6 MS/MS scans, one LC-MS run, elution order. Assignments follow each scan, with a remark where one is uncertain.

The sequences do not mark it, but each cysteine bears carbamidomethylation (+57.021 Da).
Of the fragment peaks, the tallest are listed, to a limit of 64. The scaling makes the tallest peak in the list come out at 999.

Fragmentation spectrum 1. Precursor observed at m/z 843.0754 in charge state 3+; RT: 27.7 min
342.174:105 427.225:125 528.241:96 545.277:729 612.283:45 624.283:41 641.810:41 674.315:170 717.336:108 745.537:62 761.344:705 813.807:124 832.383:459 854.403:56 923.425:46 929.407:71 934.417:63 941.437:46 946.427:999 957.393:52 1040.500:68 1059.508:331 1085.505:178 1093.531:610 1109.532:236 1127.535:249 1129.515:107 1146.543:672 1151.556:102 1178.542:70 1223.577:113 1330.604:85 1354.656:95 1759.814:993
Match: NLNPNSKPAGSDSVSLNASEPGSER
P(correct): 0.90
Modifications: none
Calculated monoisotopic mass: 2526.1946 Da
Matched intensity: 77%
Marked peaks: 342.174 [b3+] | 528.241 [y5-NH3+] | 545.277 [y5+] | 641.810 [b13++] | 674.315 [y6+] | 761.344 [y7+] | 832.383 [y8+] | 929.407 [y9-NH3+] | 946.427 [y9+] | 1040.500 [b21++] | 1059.508 [y10+] | 1093.531 [y22++] | 1129.515 [y11-NH3+] | 1146.543 [y11+] | 1178.542 [b12-NH3+] | 1759.814 [y18+]

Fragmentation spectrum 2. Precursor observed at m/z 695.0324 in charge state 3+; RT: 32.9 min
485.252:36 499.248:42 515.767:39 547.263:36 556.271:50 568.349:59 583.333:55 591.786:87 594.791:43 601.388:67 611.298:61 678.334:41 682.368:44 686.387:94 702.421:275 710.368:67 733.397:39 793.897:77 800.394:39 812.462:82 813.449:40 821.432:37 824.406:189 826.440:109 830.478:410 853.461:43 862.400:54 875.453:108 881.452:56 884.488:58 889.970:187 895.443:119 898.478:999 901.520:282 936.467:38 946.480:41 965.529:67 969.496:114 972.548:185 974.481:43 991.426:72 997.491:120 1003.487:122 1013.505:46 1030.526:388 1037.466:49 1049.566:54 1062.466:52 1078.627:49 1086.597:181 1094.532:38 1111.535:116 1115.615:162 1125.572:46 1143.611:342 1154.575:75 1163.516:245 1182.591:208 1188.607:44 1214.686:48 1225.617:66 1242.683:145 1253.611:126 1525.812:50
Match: TWGGRPENVNAAQT[+27.9949]TLLAR
P(correct): 0.20
Alternatives: TWGGRPENVNAAQTT[+27.9949]LLAR, 0.20; something unlisted, 0.60
Too few site-determining ions to place the modification firmly.
Marked peaks (first sequence): 499.248 [b9++] | 547.263 [b10-H2O++] | 556.271 [b10++] | 591.786 [b11++] | 702.421 [y6+] | 812.462 [y7-H2O+] | 813.449 [y7-NH3+] | 830.478 [y7+] | 884.488 [y8-NH3+] | 889.970 [y17-NH3++] | 898.478 [y17++] | 901.520 [y8+] | 946.480 [b18-NH3++] | 969.496 [a9+] | 972.548 [y9+] | 997.491 [b9+] | 1086.597 [y10+] | 1111.535 [b10+] | 1225.617 [a12+] | 1253.611 [b12+] | 1525.812 [y14+]

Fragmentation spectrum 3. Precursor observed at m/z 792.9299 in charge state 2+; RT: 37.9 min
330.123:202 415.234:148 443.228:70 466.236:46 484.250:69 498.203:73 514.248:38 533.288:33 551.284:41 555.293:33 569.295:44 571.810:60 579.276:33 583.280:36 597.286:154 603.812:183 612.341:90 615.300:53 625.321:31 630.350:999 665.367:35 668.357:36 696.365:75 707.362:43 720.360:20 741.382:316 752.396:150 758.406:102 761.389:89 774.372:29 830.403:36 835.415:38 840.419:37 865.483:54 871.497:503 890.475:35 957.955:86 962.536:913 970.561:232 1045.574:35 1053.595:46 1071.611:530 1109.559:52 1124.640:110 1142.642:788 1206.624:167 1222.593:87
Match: [+27.9949]-VSDIATVLQPGDTLK
P(correct): 0.70
Alternatives: VS[+27.9949]DIATVLQPGDTLK, 0.15
Too few site-determining ions to place the modification firmly.
Marked peaks (first sequence): 330.123 [b3+] | 514.248 [b5+] | 533.288 [y5+] | 597.286 [b6-H2O+] | 612.341 [y6-H2O+] | 615.300 [b6+] | 630.350 [y6+] | 696.365 [b7-H2O+] | 741.382 [y7-NH3+] | 758.406 [y7+] | 871.497 [y8+] | 970.561 [y9+] | 1053.595 [y10-H2O+] | 1071.611 [y10+] | 1124.640 [y11-H2O+] | 1142.642 [y11+]

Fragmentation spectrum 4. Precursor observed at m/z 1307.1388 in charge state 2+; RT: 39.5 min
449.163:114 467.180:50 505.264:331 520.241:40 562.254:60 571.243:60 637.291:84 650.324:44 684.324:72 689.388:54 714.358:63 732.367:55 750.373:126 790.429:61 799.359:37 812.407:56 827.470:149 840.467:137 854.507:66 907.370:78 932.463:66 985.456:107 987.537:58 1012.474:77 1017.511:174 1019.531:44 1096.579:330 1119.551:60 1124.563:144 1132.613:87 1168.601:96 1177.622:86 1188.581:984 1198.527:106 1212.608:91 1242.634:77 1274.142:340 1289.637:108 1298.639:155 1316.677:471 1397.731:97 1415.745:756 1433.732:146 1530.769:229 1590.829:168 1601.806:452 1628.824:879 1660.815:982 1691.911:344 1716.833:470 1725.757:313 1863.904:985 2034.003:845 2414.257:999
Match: YDSTLGIFDADVKPS[+27.9949]GETAISVDGK
P(correct): 0.80
Alternatives: YDSTLGIFDADVKPSGET[+27.9949]AISVDGK, 0.05; something unlisted, 0.15
Too few site-determining ions to place the modification firmly.
Marked peaks (first sequence): 449.163 [b4-H2O+] | 467.180 [b4+] | 505.264 [y5+] | 562.254 [b5-H2O+] | 571.243 [int PS[+27.9949]GETA] | 637.291 [b6+] | 650.324 [y13-NH3++] | 689.388 [y7+] | 732.367 [b7-H2O+] | 750.373 [b7+] | 790.429 [y8+] | 932.463 [y18++] | 1012.474 [b9+] | 1017.511 [y20++] | 1124.563 [y22++] | 1188.581 [y12+] | 1198.527 [b11+] | 1298.639 [p-NH3++] | 1316.677 [y13+] | 1397.731 [y14-H2O+] | 1415.745 [y14+] | 1530.769 [y15+] | 1601.806 [y16+] | 1716.833 [y17+] | 1863.904 [y18+] | 2034.003 [y20+]

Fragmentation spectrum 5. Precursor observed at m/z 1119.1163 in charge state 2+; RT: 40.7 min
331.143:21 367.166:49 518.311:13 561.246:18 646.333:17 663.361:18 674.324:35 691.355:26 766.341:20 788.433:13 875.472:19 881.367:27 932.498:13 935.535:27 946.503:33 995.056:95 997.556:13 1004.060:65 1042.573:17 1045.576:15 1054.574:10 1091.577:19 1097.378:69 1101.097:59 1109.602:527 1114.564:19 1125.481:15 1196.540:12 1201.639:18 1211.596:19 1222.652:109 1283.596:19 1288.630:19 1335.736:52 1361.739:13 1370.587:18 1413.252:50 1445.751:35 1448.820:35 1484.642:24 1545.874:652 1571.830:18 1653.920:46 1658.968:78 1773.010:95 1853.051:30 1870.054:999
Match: QTHPNLPLILYASGSGGLLER picked at isotope +1
P(correct): 0.99
Modifications: none
Calculated monoisotopic mass: 2235.2012 Da
Matched intensity: 82%
Marked peaks: 561.246 [b5-NH3+] | 663.361 [a6+] | 674.324 [b6-NH3+] | 691.355 [b6+] | 788.433 [y8+] | 875.472 [y9+] | 935.535 [y18++] | 946.503 [y10+] | 995.056 [y19-H2O++] | 997.556 [b9-NH3+] | 1004.060 [y19++] | 1045.576 [y20-H2O++] | 1054.574 [y20++] | 1109.602 [p-H2O++] | 1222.652 [y12+] | 1335.736 [y13+] | 1448.820 [y14+] | 1545.874 [y15+] | 1658.968 [y16+] | 1773.010 [y17+] | 1853.051 [y18-NH3+] | 1870.054 [y18+]

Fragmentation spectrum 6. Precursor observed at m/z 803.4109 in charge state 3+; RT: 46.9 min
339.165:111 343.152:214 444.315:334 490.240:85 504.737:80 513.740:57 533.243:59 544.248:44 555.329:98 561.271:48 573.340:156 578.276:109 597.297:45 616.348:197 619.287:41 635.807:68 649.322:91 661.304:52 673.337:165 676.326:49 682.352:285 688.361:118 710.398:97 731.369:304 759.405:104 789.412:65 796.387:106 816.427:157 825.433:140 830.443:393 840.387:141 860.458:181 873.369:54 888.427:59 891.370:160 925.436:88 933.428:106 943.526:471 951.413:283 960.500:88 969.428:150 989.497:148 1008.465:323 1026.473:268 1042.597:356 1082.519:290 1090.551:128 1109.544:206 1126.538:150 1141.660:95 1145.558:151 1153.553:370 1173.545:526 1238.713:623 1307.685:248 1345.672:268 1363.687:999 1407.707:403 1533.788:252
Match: NIDFAQAAGLPLAIETADEGLVR, carrying an aluminium ion in place of three protons (+23.958 Da) at an undetermined site
P(correct): 0.40
Alternatives: something unlisted, 0.60
Marked peaks: 490.240 [b4+] | 544.248 [b5-NH3+] | 555.329 [y5-H2O+] | 561.271 [b5+] | 573.340 [y5+] | 688.361 [y6+] | 759.405 [y7+] | 789.412 [y15++] | 816.427 [y16-NH3++] | 860.458 [y8+] | 888.427 [b9+] | 1082.519 [y21-NH3++] | 1126.538 [y10+] | 1407.707 [y13+]

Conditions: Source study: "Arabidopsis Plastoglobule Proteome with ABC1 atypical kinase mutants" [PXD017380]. Organism of origin: Arabidopsis thaliana. The sample: strain: Col-0; time: 2.5 weeks growth; medium: soil, 16 hour photoperiod. The protease here was trypsin. Spectra from Q Exactive.